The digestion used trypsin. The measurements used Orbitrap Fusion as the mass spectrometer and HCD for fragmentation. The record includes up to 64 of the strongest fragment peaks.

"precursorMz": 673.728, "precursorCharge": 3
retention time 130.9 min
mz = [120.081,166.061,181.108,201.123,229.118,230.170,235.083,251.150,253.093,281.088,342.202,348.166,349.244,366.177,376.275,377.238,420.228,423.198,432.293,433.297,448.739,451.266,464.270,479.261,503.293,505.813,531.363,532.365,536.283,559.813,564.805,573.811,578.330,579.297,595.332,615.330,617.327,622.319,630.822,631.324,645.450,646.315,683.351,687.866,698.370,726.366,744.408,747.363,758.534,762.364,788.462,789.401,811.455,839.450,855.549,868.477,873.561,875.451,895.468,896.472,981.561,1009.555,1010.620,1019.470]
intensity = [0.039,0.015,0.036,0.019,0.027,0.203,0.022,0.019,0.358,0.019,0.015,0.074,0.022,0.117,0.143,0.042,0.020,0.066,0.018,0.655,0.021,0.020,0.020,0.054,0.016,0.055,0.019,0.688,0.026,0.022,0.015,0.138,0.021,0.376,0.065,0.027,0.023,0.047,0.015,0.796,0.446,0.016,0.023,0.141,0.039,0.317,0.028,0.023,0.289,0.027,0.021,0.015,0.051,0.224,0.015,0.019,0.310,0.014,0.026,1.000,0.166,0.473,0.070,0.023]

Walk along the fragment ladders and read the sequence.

The precursor sits at m/z 673.728 with charge 3+, so the neutral mass is 2018.162 Da.

For the y series, read from the C-terminus and start from water plus a proton (19.018):
y1 376.275: +357.257 = K(+229.16)
y2 433.297: +57.022 = G
y3 532.365: +99.068 = V
y4 645.450: +113.085 = L/I
y5 758.534: +113.084 = L/I
y6 873.561: +115.027 = D
y7 1010.620: +137.059 = H
Last y ion to whole peptide (MH+): 1008.55 = residues left unassigned

b fragments, read from the N-terminus, starting with one proton (1.007):
b1 377.238: +376.231 = F with the terminal +229.16
b2 464.270: +87.032 = S
b3 579.297: +115.027 = D
b4 726.366: +147.069 = F
b5 839.450: +113.084 = L/I
b6 896.472: +57.022 = G
b7 1009.555: +113.083 = L/I

The peptide in the match is (tmt)-FSDFLGIHDLLVGK(tmt), at 2018.161 Da by calculation. The mass differences alone cannot distinguish L from I.

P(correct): 0.99
Annotated peaks: 120.08 imm. F, 201.12 internal DL-CO, 229.12 internal DL, 230.17 cleaved tag, 251.15 internal IH, 253.09 internal HD, 342.20 internal DLL, 349.24 a1, 366.18 internal IHD, 376.28 y1, 377.24 b1, 423.20 internal GIHD, 433.30 y2, 464.27 b2, 479.26 internal IHDL, 505.81 y7++, 532.37 y3, 564.81 b8-H2O++, 573.81 b8++, 579.30 b3, 622.32 b9-H2O++, 631.32 b9++, 645.45 y4, 687.87 b10++, 698.37 a4, 726.37 b4, 744.41 b11++, 758.53 y5, 811.46 a5, 839.45 b5, 855.55 y6-H2O, 868.48 a6, 873.56 y6, 896.47 b6, 981.56 a7, 1009.56 b7, 1010.62 y7